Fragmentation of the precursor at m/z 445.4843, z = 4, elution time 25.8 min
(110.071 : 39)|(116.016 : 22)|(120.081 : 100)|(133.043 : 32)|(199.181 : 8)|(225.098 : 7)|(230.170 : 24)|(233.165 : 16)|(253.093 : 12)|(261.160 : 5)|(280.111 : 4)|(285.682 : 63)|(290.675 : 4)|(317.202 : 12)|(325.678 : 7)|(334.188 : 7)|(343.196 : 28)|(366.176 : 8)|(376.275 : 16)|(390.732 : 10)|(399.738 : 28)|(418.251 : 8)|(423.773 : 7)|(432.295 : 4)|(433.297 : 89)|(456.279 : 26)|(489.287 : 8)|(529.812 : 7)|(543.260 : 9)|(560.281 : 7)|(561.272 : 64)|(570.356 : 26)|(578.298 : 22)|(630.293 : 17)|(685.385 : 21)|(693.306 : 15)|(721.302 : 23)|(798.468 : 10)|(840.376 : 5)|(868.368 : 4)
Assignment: (tmt)-SEDC(cam)FILDHGK(tmt) (prob. 99%)
Precursor mass error: +0.4 ppm
Matched intensity: 87%
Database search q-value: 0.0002
Stretches of unproven order: E2-D3
Fragment assignments:
110.071  immonium H
120.081  immonium F
133.043  immonium C(cam)
225.098  internal DH-CO
230.170  tag ion
233.165  internal FI-CO
253.093  internal DH
261.160  internal FI
285.682  y3++
317.202  b1+
334.188  y4-H2O++
343.196  y4++
366.176  internal LDH
376.275  y1+
390.732  y5-H2O++
399.738  y5++
418.251  a2+
433.297  y2+
456.279  y6++
529.812  y7++
543.260  b3-H2O+
561.272  b3+
570.356  y3+
685.385  y4+
693.306  a4+
721.302  b4+
798.468  y5+
840.376  a5+
868.368  b5+

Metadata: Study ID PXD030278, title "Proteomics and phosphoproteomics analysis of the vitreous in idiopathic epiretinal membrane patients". In terms of species, the sample is from Homo sapiens. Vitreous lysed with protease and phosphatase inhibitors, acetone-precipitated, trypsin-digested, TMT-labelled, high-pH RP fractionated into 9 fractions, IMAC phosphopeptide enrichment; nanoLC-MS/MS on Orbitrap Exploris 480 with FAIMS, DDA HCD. Sample details: material: vitreous humor. The digesting enzyme was trypsin. The spectra come from Orbitrap Exploris 480, and fragmentation was by HCD.